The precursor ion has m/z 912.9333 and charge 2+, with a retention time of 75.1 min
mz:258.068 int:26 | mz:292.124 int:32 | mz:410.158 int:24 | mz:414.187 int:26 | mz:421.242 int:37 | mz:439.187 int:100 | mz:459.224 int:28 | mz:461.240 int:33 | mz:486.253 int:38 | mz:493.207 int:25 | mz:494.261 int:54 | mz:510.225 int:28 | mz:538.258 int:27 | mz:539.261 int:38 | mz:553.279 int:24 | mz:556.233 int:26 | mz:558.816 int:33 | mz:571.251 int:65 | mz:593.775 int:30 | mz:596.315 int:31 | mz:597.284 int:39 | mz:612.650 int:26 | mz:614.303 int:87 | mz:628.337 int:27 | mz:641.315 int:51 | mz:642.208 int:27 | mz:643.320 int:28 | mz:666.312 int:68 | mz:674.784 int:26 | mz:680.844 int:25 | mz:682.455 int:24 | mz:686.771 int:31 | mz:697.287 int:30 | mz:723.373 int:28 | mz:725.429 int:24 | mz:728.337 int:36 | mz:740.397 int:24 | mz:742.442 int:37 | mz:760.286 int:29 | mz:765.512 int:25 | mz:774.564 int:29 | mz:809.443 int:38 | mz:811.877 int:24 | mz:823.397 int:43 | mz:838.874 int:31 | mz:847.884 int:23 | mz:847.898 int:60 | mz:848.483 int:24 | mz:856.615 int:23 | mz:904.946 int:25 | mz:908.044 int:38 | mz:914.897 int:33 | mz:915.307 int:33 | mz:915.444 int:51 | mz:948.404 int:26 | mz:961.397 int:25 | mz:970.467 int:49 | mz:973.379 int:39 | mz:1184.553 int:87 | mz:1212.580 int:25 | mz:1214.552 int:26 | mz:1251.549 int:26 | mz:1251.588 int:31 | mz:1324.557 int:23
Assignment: VISADQPC[Carbamidomethyl]VDVFYQAL
Chance of being right: 90%
Modified residues: carbamidomethylation on C8; Theoretical neutral mass: 1823.8764 Da; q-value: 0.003
Assignments:
494.26 → y4
740.40 → y6
486.25 → b5
614.30 → b6
970.47 → b9
1184.55 → b11
723.37 → y6-17
596.32 → b6-18
597.28 → b6-17

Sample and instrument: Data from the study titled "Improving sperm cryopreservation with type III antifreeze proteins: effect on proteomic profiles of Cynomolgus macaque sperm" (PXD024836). Sample conditions: organism: Macaca fascicularis; material: sperm. Proteins were digested with trypsin. Instrument of acquisition: timsTOF Pro.